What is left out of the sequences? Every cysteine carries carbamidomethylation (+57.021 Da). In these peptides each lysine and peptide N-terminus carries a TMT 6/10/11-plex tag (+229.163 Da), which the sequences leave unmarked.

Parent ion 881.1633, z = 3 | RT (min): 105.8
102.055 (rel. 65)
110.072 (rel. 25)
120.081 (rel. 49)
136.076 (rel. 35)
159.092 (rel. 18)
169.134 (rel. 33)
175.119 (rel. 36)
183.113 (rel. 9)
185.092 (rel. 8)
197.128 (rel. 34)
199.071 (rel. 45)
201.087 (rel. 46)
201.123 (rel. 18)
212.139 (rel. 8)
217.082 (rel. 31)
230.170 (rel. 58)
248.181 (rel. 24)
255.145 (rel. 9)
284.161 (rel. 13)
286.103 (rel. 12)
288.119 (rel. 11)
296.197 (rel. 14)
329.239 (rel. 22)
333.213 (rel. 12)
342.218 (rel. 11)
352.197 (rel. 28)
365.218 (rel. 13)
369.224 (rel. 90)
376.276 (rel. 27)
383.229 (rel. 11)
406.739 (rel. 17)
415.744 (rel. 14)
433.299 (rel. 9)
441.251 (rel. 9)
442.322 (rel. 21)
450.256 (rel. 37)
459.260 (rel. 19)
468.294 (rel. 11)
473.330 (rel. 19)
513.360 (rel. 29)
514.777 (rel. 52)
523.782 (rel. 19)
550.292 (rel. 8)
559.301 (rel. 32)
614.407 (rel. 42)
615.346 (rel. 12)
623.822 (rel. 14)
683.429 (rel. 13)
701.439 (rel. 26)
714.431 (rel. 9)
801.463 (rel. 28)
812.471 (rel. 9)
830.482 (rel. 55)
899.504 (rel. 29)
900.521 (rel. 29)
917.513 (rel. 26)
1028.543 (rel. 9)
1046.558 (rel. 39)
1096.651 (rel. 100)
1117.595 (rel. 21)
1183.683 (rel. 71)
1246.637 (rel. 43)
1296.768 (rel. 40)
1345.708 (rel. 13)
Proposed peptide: VIATSESEAEVLSPVVSVFVPPR
Est. probability: 99%
Monoisotopic mass: 2640.4577 Da; Backbone bonds with an ion: 18 of 22; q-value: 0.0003; Protein's organism: Bos taurus; Order not fixed by the main ion series: P14-V16, V18-F19
Fragment ions: y1 +R 175.12; y3 +PP 369.22; y4 +V 468.29; y6 +VF 714.43; y7 +S 801.46; y10 +PVV 1096.65; y11 +S 1183.68; y12 +L 1296.77; b1 +V 329.24; b2 +I 442.32; b3 +A 513.36; b4 +T 614.41; b5 +S 701.44; b6 +E 830.48; b7 +S 917.51; b8 +E 1046.56; b9 +A 1117.60; b10 +E 1246.64; b11 +V 1345.71; y2-NH3 255.15; y3-NH3 352.20; b5-H2O 683.43; b6-H2O 812.47; b7-H2O 899.50; b8-H2O 1028.54; internal-PV-CO 169.13; internal-LS-H2O 183.11; internal-SP 185.09; internal-PV 197.13; internal-SE-H2O 199.07; internal-EA 201.09; internal-LS 201.12; internal-SE 217.08; internal-SPV 284.16; internal-SEA 288.12; internal-PVV 296.20; internal-SPVV 383.23; internal-FVPP 441.25; immonium E 102.06; immonium F 120.08; whole tag 230.17

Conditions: Species sampled: Bos taurus. Naturally occurring bovine mastitis was studied by quantifying milk and serum proteome changes in healthy cows, cows with subclinical mastitis and cows with clinical mastitis. Samples from individual cows were TMT sixplex labelled together with a pooled internal standard and analysed by shotgun LC-MS/MS; these runs are the serum sets. The sample: material: serum. The sample was digested using trypsin. Measurements were performed with Q Exactive as the instrument.